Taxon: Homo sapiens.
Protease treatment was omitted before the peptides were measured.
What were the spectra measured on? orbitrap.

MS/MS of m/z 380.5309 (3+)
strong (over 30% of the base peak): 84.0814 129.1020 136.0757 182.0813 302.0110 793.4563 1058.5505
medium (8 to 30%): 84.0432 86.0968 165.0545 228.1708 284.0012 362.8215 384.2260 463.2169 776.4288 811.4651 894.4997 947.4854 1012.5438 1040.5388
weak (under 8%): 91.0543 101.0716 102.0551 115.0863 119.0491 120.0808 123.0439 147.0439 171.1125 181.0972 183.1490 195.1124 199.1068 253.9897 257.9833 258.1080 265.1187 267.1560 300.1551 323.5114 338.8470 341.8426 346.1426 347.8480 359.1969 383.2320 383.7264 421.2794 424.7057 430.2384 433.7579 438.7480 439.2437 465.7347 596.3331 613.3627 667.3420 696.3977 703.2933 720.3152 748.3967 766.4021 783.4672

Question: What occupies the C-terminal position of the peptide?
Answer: Residue: tyrosine (Y).

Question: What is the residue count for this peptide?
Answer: Residues: 9.

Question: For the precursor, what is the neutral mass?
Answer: It is 1138.571 Da, since (m/z − 1.00728) × 3 gives that value.

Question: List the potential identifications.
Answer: KVKQEPTM[Oxidation]Y
Confidence: almost certain, 99%

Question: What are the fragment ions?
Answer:
- 136.08: Y immonium
- 84.08: K-NH3 immonium
- 793.46: b(7)-H2O
- 182.08: y(1)
- 894.50: b(8)-CH4SO
- 811.47: b(7)
- 947.49: y(8)-CH4SO
- 463.22: y(4)-CH4SO
- 84.04: E-H2O immonium
- 228.17: b(2)
- 783.47: a(7)
- 101.07: Q immonium
- 613.36: b(5)
- 596.33: b(5)-NH3
- 102.06: E immonium
- 359.20: prec-CH4SO^3
- 720.32: y(6)-CH4SO
- 265.12: y(2)-CH4SO
- 346.14: internal-PTM[Oxidation]

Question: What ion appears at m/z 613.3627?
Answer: Assignment for m/z 613.3627: b(5), i.e. the first 5 residues (KVKQE), charge 1+.

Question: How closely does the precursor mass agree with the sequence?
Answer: The deviation from the calculated m/z of 380.5304 is +1.4 ppm.

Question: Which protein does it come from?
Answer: ETS translocation variant 5 (ETV5, P41161), residues 348 to 356.

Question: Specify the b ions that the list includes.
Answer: b2, b5 and b7.